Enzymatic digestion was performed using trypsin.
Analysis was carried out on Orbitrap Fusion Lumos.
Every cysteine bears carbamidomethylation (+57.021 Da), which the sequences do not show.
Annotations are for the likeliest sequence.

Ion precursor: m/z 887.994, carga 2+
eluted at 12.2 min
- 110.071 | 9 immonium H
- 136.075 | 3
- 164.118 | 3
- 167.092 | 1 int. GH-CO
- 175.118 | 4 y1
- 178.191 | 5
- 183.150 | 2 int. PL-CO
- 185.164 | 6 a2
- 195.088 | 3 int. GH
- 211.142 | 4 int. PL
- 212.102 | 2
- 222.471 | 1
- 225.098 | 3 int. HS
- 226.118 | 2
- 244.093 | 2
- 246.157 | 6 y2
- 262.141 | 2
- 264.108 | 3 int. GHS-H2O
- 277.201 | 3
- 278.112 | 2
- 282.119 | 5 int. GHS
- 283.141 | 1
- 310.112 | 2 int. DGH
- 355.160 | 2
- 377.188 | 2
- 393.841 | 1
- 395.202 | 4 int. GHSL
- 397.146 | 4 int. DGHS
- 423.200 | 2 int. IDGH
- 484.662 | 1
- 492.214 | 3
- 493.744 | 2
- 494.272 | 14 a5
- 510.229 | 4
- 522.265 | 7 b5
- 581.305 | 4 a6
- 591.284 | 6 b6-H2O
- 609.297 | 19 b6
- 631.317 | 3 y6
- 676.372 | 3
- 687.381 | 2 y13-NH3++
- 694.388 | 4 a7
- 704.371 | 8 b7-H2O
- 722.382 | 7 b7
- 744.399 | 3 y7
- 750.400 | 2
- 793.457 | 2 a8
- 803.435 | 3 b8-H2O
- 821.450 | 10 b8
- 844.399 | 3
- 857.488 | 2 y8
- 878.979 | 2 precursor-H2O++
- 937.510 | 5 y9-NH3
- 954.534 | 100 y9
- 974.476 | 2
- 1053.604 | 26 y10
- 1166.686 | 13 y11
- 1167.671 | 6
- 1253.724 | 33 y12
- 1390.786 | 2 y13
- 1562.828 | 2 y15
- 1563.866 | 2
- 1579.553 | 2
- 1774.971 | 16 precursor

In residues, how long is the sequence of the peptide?
Length: 17 residues.

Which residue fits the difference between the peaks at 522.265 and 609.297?
The separation is 87.032, consistent with serine (S) at residue mass 87.032.

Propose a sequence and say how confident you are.
VIDGHSLVPLLQGAEAR
Confidence: high

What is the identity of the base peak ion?
Peak m/z 954.534 -> y9: the last 9 residues (PLLQGAEAR), charge 1+.

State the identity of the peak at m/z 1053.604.
It is y10 at m/z 1053.604: the last 10 residues (VPLLQGAEAR), charge 1+.